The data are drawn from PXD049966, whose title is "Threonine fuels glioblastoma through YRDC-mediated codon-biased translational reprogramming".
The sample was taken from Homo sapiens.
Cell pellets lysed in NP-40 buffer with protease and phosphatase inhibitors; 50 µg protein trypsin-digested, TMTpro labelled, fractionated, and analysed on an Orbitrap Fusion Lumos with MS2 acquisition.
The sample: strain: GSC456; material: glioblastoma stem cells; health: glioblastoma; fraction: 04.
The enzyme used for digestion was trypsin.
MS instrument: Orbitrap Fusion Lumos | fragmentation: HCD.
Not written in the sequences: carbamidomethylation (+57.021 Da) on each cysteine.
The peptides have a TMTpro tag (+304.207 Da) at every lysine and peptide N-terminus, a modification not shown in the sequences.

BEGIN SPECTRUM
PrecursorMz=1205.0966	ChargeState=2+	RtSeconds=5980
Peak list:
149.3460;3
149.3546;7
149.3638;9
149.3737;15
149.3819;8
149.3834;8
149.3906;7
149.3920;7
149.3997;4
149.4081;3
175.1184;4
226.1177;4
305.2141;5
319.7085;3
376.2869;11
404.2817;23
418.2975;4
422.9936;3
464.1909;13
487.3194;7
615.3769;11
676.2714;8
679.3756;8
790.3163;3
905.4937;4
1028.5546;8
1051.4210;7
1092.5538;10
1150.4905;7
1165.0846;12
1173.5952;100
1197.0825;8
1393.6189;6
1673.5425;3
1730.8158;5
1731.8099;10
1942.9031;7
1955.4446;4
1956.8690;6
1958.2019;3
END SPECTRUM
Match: VM(+15.99)QPQILEVNFNPDCER
Match probability: 0.99
Error: -0.1 ppm | Bond coverage: 8 of 16 | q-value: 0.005 | Precursor neutral mass: 2408.179 Da | Order taken from the database: M2-Q3, P4-E8, N10-F11, P13-D14, C15-E16
Peaks accounted for:
175.1184: y1
305.2141: tag ion
376.2869: a1
404.2817: b1
464.1909: y3
487.3194: b2-CH4SO
615.3769: b3-CH4SO
676.2714: y5
679.3756: b3
790.3163: y6
1051.4210: y8
1150.4905: y9
1730.8158: y14